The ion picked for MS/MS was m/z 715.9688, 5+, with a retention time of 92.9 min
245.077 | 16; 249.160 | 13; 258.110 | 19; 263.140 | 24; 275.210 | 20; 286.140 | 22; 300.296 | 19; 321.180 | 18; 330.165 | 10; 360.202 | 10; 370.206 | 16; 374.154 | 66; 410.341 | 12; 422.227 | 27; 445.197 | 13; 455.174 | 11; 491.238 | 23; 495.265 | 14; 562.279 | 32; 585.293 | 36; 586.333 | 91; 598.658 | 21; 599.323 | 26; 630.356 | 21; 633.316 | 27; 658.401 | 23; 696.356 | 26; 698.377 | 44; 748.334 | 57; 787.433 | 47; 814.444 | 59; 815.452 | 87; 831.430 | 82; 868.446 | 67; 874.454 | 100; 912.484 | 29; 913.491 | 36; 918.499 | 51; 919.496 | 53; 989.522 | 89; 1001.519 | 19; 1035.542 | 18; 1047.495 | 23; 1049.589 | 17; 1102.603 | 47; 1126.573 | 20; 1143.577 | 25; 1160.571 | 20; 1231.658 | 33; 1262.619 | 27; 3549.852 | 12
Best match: TVEDLDGLIQQIYRDQDLTQEIAMEHFVKK (confidence 90%)
Modifications: none
Chemical formula: C157H251N41O52S
Calculated monoisotopic mass: 3574.7977 Da
Error: +2.8 ppm
Bonds covered: 10 of 29
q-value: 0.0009
Organism: Mus musculus
Precursor neutral mass: 3574.808 Da
Order not fixed by the main ion series: T1-E3, L5-Q10, Q11-Q20, H26-V28
Fragment annotation: y2 (275.210), int(LDG) (286.140), b3 (330.165), int(IQQ) (370.206), b4 (445.197), y8²⁺ (495.265), y5 (658.401), y6 (787.433), y20³⁺ (831.430), y7 (918.499), y7+i (919.496), y8 (989.522), y17-H2O²⁺ (1035.542), y9 (1102.603), y10 (1231.658)

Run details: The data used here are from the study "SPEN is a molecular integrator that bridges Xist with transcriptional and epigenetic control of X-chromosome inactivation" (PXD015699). This sample is of Mus musculus origin. Experimental condition: material: nuclear extract; extract: GFP-trap immunoprecipitate. Proteolytic enzyme: trypsin. Run on Q Exactive HF-X, fragmented with HCD.